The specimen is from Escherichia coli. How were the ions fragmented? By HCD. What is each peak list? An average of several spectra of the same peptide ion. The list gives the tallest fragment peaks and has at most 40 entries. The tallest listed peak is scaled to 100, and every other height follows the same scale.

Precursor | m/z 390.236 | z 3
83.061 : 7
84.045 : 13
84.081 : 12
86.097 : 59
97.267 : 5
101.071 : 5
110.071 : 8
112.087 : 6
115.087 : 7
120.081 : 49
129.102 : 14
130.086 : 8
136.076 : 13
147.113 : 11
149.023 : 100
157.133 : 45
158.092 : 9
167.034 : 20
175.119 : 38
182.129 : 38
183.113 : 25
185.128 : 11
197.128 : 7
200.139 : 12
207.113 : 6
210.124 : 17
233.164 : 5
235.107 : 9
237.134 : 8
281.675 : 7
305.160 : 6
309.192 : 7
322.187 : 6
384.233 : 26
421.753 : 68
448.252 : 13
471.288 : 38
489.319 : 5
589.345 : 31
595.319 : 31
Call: QVVPRPAVFR (prob. 99%)
PTMs: none
Chemical formula: C54H89N17O12
Monoisotopic mass: 1167.6877 Da
Intensity explained: 42%
From protein: Glycolate oxidase iron-sulfur subunit (glcF, P52074)
Residues: 121-130
Species: Escherichia coli
Order not shown by the fragments: Q1-V2, P4-R5, P6-V8
Fragment assignments: [(175.12, "y1+"), (322.19, "y2+"), (589.35, "y5+"), (421.75, "y7++"), (471.29, "y8++"), (158.09, "y1-NH3+"), (305.16, "y2-NH3+"), (210.12, "b2-H2O+"), (309.19, "b3-H2O+"), (281.68, "b5-H2O++"), (101.07, "a1+"), (200.14, "a2+"), (384.23, "prec-H2O+++"), (84.05, "immonium Q-NH3"), (112.09, "immonium R-NH3"), (120.08, "immonium F")]